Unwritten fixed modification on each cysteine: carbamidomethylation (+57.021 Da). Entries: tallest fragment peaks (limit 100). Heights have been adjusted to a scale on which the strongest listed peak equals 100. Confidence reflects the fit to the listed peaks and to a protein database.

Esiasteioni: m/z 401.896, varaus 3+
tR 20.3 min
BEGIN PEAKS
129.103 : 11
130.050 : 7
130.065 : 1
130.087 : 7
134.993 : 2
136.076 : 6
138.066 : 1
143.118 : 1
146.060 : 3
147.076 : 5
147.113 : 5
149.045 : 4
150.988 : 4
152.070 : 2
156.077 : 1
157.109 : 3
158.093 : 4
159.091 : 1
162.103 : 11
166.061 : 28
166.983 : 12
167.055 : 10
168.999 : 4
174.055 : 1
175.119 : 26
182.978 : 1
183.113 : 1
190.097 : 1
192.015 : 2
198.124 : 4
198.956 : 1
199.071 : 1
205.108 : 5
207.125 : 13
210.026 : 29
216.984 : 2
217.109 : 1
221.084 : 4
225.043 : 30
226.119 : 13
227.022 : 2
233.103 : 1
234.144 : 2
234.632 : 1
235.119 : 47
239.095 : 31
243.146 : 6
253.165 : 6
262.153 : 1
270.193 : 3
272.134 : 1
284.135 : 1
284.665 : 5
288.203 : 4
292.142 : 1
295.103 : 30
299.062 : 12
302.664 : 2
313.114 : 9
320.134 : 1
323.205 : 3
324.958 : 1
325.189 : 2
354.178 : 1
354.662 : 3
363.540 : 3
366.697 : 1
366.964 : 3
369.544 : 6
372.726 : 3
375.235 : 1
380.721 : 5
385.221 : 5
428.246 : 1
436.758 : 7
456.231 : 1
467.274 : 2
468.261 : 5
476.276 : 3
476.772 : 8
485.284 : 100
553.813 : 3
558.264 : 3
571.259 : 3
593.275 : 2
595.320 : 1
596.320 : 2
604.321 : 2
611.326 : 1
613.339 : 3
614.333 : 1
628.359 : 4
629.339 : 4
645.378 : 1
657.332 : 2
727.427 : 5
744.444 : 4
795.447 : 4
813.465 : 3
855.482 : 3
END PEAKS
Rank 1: PHPQVQSVRR (very strong, 99%)
Modifications: none; Elemental formula: C51H86N20O14; Calculated monoisotopic mass: 1202.6632 Da; Intensity explained: 37%
Labelled peaks:
- 157.109: y1-H2O
- 158.093: y1-NH3
- 175.119: y1
- 207.125: a2
- 217.109: b2-H2O
- 235.119: b2
- 325.189: int. PQV
- 369.544: y9+++
- 372.726: y6++
- 428.246: y7-NH3++
- 436.758: y7++
- 476.276: y8-H2O++
- 476.772: y8-NH3++
- 485.284: y8++
- 553.813: y9++
- 628.359: y5-NH3
- 645.378: y5
- 727.427: y6-NH3
- 744.444: y6
- 855.482: y7-NH3

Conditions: The sample originates from Homo sapiens. Experimental condition: material: lens fiber cells; extract: urea-insoluble fraction; lens region: outer nucleus. The proteins underwent trypsin digestion. The peptide ions were fragmented by HCD; the mass spectrometer was Q Exactive.